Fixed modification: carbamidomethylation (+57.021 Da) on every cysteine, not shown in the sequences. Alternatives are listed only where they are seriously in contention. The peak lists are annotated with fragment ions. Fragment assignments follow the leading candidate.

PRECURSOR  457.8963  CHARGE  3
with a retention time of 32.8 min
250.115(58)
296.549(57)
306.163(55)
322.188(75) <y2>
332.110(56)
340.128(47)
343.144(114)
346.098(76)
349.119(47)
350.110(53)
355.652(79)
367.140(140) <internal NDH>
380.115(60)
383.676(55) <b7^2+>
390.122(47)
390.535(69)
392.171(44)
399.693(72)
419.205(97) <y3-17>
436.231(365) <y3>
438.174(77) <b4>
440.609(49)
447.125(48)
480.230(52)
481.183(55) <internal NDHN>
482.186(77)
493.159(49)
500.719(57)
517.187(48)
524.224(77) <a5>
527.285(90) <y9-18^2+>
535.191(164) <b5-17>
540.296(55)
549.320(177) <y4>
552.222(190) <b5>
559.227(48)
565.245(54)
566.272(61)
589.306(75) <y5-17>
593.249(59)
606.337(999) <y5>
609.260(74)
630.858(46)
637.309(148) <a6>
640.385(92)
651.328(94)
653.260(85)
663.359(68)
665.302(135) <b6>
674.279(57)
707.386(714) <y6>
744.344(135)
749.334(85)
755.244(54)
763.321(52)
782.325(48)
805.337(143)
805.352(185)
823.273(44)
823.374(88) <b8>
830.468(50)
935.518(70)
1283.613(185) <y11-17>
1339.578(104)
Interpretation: ANDHNITGINFR
Reliability: very high, 99%
Not ruled out: none found
Mods: none
Formula: C58H90N20O19
Explained intensity: 56%
Bond coverage: 7 of 11
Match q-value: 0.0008
Order not fixed by the main ion series: A1-H4, F11-R12

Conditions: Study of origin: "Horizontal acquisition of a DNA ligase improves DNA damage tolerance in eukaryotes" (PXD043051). Material from Adineta vaga was analysed. Experimental condition: material: whole animal soluble protein extract. Proteins were digested with trypsin. Which instrument? timsTOF Pro.